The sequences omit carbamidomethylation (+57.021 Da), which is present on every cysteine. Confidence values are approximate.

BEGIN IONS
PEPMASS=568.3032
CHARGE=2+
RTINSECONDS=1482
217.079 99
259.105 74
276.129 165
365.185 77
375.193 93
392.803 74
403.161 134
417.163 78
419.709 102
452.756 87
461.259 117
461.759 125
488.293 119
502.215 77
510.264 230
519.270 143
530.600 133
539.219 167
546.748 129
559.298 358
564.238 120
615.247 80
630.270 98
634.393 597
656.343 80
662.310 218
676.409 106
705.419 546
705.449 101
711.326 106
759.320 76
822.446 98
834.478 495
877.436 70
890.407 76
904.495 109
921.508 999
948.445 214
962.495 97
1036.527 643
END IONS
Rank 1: VDSEAFQVLK
Chance of being right: 99%
Molecular formula: C51H82N12O17 | Calculated monoisotopic mass: 1134.5921 Da | Matched intensity: 58% | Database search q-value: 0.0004 | Precursor neutral mass: 1134.592 Da | Order not fixed by the main ion series: F6-K10
Ion assignments: 461.259 is y8++; 461.759 is y8++ isotope; 502.215 is b5; 510.264 is y9-NH3++; 559.298 is precursor-H2O++; 634.393 is y5; 705.419 is y6; 759.320 is b7-H2O; 834.478 is y7; 904.495 is y8-NH3; 921.508 is y8; 1036.527 is y9

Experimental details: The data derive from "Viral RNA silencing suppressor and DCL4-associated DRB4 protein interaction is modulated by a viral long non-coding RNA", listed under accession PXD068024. The sample is from Nicotiana benthamiana. Agroinfiltrated leaves; biotin 200 µM for 6 h; RIPA lysis, desalting, streptavidin bead enrichment, on-bead trypsin digestion; nanoElute 2 with timsTOF Pro 2, DDA. Anti-Flag immunoprecipitation runs on Q Exactive Plus. The sample was digested using trypsin.